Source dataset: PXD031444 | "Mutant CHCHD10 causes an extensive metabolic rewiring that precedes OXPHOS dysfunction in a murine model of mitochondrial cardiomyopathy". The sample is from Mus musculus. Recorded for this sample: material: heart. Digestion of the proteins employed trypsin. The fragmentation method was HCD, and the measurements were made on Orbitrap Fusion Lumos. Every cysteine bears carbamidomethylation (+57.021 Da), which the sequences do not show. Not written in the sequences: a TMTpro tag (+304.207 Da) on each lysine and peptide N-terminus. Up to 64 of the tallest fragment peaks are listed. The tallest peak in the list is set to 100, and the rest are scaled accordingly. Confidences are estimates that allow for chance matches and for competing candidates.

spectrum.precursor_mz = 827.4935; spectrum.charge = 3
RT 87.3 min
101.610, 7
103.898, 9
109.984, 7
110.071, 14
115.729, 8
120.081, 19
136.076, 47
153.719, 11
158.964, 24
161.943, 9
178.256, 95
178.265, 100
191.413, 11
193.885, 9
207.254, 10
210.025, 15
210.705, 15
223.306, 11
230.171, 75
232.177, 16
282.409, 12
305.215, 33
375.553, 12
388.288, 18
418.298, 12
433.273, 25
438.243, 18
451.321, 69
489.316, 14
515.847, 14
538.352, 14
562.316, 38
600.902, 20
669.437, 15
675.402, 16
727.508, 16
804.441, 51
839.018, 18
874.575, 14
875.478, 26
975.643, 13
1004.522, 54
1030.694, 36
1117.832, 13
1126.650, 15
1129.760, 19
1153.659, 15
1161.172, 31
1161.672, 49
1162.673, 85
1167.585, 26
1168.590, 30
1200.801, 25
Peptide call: QELEAEYLAVFKK
Match confidence: 99%
Monoisotopic mass: 2479.4508 Da
Bonds covered: 11 of 12
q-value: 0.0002
Observed mass: 2479.459 Da
Annotation: Imm-F at 120.081, Imm-Y at 136.076, cleaved tag at 305.215, b1 at 433.273, y1 at 451.321, y3 2+ at 515.847, b2 at 562.316, y5 2+ at 600.902, b3 at 675.402, b4 at 804.441, y9 2+ at 839.018, b5 at 875.478, b6 at 1004.522, y3 at 1030.694, y4 at 1129.760, b7 at 1167.585, b7 13C at 1168.590, y5 at 1200.801